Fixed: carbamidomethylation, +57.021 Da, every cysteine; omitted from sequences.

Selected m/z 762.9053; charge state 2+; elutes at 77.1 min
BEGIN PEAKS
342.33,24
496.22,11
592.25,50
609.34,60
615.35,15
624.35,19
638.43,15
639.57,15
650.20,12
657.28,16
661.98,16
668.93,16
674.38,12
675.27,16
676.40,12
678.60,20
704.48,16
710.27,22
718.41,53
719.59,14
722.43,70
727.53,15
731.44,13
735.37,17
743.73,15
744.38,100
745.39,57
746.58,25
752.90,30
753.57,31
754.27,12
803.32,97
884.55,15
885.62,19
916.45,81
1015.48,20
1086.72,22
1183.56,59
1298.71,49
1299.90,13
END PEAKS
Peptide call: ILDPAVIGAEHYGVA - confident, 99%
PTMs: none; Calculated mass: 1523.7984 Da; Matched intensity: 56%; Bond coverage: 8 of 14; Taxon: Myxococcus xanthus; Termini: one end was not made by the enzyme; Residues whose order the peaks leave open: P4-A5, G8-A9, E10-G13
Fragment assignments: b3 (342.33), y12^2 (592.25), b6 (609.34), y6-18 (657.28), b13^2 (668.93), y6 (675.27), b7-18 (704.48), b14^2 (718.41), b7 (722.43), parent-18^2 (753.57), y8 (803.32), y9 (916.45), y10 (1015.48), y12 (1183.56), y13 (1298.71), y13 isotope (1299.90)

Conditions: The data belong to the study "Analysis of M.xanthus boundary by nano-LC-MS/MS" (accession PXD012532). The material is from Myxococcus xanthus DK 1622. Sample details: strain: DK1622; material: colony cells from interaction zone; medium: CTT agar (1.5%); pairing: wild type with wild type (non-boundary); genotype: wild type. Digest: trypsin. Spectra from LTQ Orbitrap Velos, fragmentation method CID. Fragment masses are of low resolution, good to about 0.5 m/z.